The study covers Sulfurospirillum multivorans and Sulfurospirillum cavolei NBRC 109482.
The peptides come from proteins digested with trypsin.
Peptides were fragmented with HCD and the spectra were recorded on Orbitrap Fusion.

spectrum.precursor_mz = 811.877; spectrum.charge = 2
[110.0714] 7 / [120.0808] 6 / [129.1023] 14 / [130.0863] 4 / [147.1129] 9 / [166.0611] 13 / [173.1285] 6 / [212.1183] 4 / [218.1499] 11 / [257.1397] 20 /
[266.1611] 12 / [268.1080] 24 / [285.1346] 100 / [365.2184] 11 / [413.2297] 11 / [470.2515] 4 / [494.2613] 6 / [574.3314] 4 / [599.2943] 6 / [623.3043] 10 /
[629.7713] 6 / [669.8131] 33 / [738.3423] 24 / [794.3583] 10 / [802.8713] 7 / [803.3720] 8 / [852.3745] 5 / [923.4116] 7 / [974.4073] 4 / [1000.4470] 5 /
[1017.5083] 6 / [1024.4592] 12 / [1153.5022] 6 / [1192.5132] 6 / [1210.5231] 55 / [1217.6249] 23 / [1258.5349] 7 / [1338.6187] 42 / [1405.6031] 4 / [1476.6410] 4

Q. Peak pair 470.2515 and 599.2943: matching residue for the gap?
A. The peaks are 129.0428 apart, matching glutamate (E) with residue mass 129.0426.

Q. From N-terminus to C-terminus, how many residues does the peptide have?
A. Length: 14 residues.

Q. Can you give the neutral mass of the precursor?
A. 1621.739 Da, calculated as (m/z − 1.00728) × 2.

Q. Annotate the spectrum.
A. 147.1129 y1 | 218.1499 y2 | 365.2184 y3 | 494.2613 y4 | 623.3043 y5 | 852.3745 y7 | 923.4116 y8 | 1024.4592 y9 | 1153.5022 y10 | 1210.5231 y11 | 1338.6187 y12 | 669.8131 y12++ | 285.1346 b2 | 413.2297 b3 | 470.2515 b4 | 599.2943 b5 | 1000.4470 b9 | 1258.5349 b11 | 629.7713 b11++ | 1405.6031 b12 | 1476.6410 b13 | 129.1023 y1-H2O | 130.0863 y1-NH3 | 1192.5132 y11-H2O | 257.1397 a2 | 802.8713 parent-H2O++ | 266.1611 int. HK | 110.0714 imm H | 120.0808 imm F | 803.3720 parent-H2O++ 13C

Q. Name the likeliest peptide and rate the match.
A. FHKGETANDEEFAK, probability 99%